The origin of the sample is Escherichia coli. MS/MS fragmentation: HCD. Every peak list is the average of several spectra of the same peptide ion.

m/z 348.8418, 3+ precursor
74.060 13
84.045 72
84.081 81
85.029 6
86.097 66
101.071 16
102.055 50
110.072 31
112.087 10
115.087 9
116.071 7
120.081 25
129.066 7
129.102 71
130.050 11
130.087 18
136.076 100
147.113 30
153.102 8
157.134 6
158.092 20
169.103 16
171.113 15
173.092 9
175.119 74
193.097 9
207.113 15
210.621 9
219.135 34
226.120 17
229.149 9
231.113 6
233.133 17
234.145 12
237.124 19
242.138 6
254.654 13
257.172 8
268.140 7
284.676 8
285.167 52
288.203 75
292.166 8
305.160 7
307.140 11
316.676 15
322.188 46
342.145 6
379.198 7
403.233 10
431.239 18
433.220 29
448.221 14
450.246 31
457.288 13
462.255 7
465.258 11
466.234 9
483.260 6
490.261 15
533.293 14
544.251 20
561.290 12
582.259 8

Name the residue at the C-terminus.
Arginine, symbol R.

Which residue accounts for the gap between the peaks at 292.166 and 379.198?
Peak-to-peak difference 87.032; matches serine (S), residue mass 87.032.

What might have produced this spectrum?
KYSSEQFR
ID confidence: very strong

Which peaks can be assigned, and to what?
immonium Y 136.076, immonium K-NH3 84.081, y1 175.119, immonium E-H2O 84.045, immonium E 102.055, y2 322.188, y3 450.246, y3-NH3 433.220, immonium F 120.081, y1-NH3 158.092, immonium Q 101.071, b4-H2O 448.221, immonium R-NH3 112.087, b4 466.234, b2 292.166, y2-NH3 305.160, b3 379.198

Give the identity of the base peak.
The ion at m/z 136.076 is immonium Y, corresponding to the immonium ion of tyrosine.

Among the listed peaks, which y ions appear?
y1, y2 and y3.